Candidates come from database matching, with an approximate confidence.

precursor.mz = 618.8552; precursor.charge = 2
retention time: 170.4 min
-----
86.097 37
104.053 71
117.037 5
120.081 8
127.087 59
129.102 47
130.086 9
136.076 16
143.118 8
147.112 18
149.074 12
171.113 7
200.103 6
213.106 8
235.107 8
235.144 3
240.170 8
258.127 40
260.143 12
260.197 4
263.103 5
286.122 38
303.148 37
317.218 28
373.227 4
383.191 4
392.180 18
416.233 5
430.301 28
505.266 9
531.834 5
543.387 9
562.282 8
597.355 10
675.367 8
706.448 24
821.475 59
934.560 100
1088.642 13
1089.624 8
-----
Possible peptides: {"[Carbamyl]-MKLDYILGLK": "near certain, 99%"}
Modified residues: carbamylation on the N-terminus | Formula: C57H97N13O15S | Calculated mass: 1235.6948 Da | Share of listed intensity explained: 72% | Bonds covered: 9 of 9 | Protein: Small ribosomal subunit protein uS4 (RPS9, P46781) | Protein positions: 92-101 | Neutral mass: 1235.696 Da | Stretches of unproven order: none
Peak annotations: 86.097 L/I immonium | 104.053 M immonium | 129.102 y1-H2O+ | 130.086 y1-NH3+ | 136.076 Y immonium | 143.118 int(LG-CO) | 147.112 y1+ | 171.113 int(LG) | 260.197 y2+ | 286.122 b2-NH3+ | 303.148 b2+ | 317.218 y3+ | 392.180 int(LDY) | 416.233 b3+ | 430.301 y4+ | 505.266 int(LDYI) | 531.834 y9++ | 543.387 y5+ | 706.448 y6+ | 821.475 y7+ | 934.560 y8+

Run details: The sample is from Homo sapiens. Experimental condition: strain: LoVo. Digestion protease: trypsin. Fragmentation was carried out by HCD.